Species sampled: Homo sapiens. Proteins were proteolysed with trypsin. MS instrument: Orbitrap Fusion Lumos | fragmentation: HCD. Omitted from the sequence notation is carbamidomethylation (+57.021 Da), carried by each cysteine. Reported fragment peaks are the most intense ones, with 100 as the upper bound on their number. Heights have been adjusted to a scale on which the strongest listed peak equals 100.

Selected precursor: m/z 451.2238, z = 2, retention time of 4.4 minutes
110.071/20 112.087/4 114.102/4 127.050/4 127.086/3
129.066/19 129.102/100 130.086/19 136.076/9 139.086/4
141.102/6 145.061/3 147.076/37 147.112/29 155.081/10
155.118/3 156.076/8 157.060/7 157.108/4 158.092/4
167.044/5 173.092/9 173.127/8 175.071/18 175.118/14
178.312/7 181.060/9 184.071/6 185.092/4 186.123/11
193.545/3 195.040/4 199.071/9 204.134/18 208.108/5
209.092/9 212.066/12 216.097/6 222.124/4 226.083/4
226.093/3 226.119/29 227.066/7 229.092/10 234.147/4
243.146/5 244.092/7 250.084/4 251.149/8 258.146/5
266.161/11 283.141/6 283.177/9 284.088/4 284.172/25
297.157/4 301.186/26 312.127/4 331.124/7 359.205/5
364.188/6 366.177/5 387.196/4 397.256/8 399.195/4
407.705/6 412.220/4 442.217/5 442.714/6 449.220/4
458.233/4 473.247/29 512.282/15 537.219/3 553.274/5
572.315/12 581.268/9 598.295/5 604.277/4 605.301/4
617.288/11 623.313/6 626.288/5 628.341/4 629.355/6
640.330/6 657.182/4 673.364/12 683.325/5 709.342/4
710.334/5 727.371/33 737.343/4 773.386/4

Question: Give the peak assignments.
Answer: y1 at 147.112, y2 at 284.172, y3 at 397.256, y4 at 512.282, y6 at 727.371, y6 2+ at 364.188, y7 2+ at 407.705, b2 at 175.071, y1-H2O at 129.102, y1-NH3 at 130.086, y2-H2O at 266.161, y5-NH3 at 623.313, y7-NH3 2+ at 399.195, b2-H2O at 157.060, b3-H2O at 244.092, a2 at 147.076, p-H2O 2+ at 442.217, SQD internal at 331.124, DLH internal at 366.177, imm(H) at 110.071

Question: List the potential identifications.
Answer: SSSQDLHK (0.99)

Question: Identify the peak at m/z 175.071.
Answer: m/z 175.071: b2, the first 2 residues (SS), charge 1+.

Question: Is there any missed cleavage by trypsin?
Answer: The peptide contains none.